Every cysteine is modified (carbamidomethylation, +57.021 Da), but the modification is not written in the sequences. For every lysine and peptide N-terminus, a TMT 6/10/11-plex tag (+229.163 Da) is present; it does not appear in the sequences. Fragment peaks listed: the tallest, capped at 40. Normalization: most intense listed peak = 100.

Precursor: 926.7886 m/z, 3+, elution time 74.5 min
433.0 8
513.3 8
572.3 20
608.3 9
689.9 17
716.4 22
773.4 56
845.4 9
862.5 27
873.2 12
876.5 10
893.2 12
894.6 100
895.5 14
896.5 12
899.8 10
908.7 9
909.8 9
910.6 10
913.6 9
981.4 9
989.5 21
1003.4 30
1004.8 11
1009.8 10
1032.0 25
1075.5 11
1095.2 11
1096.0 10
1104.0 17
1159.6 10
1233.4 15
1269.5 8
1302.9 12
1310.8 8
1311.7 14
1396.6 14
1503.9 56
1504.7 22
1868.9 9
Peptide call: NLDQSCQGTYICQAHGPWGK
Est. probability: 99%
Modified residues: only the fixed ones; Molecular formula: C114[13C]8H186N32[15N]2O36S2; Precursor mass error: +0.7 ppm; Matched intensity: 40%; Bonds covered: 9 of 19; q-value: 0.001; Protein: Basement membrane-specific heparan sulfate proteoglycan core protein (HSPG2, P98160); Residues: 3455-3474; Organism: Homo sapiens; Observed mass: 2777.344 Da; Order not fixed by the main ion series: N1-D3, Q4-Q7, G8-T9, C12-Q13, P17-K20
Ion assignments:
b3: 572.3
b10-18^2+: 689.9
y4: 716.4
y5: 773.4
b13^2+: 899.8
y6: 910.6
y7: 981.4
b15^2+: 1003.4
b16^2+: 1032.0
b7: 1075.5
y17-18^2+: 1095.2
y17^2+: 1104.0
b9: 1233.4
y9: 1269.5
b10: 1396.6
b14: 1868.9

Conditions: The sample was taken from Homo sapiens. The protease here was trypsin. MS2 spectra: CID, acquired on Orbitrap Fusion. MS2 resolution: low (0.5 m/z tolerance).